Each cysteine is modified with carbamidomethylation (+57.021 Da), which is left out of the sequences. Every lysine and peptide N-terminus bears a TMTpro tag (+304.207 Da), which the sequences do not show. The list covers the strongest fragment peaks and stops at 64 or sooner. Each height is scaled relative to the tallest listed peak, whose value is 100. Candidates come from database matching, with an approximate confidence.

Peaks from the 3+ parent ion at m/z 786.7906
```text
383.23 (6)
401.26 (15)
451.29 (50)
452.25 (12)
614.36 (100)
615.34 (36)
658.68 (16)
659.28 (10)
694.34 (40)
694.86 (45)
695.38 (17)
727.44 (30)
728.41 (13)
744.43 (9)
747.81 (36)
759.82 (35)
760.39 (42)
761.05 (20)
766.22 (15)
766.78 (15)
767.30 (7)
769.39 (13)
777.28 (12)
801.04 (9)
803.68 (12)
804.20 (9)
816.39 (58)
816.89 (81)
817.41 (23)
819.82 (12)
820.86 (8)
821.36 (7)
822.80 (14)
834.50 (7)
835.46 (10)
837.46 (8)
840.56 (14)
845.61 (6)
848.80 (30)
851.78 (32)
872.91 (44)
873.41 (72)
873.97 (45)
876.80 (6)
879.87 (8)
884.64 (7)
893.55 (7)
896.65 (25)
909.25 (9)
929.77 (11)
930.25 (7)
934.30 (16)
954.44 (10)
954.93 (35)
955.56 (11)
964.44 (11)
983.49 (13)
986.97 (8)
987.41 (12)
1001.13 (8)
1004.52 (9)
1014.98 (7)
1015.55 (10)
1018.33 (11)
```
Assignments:
ion	m/z
y1	451.29
y2	614.36
y3	727.44
y4	840.56
y12^2	835.46
b7	1015.55
b11^2	694.86
b12^2	760.39
b13^2	816.89
b14^2	873.41
b15^2	954.93
b6-H2O	884.64
y1 iso1	452.25
y2 iso1	615.34
y3 iso1	728.41
What it could be:
  LSANVLLDEGAMLLYK	firm
Precursor error: -1.1 ppm | Backbone bonds with an ion: 7 of 15 | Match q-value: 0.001 | Species: Homo sapiens | Order not fixed by the main ion series: L1-N4, V5-L7, D8-A11

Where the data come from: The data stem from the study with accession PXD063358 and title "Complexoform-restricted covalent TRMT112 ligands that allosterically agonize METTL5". The sample was prepared from Homo sapiens. The digestion used trypsin. Dissociation method: CID. The fragment scans are low resolution (about ±0.5 m/z).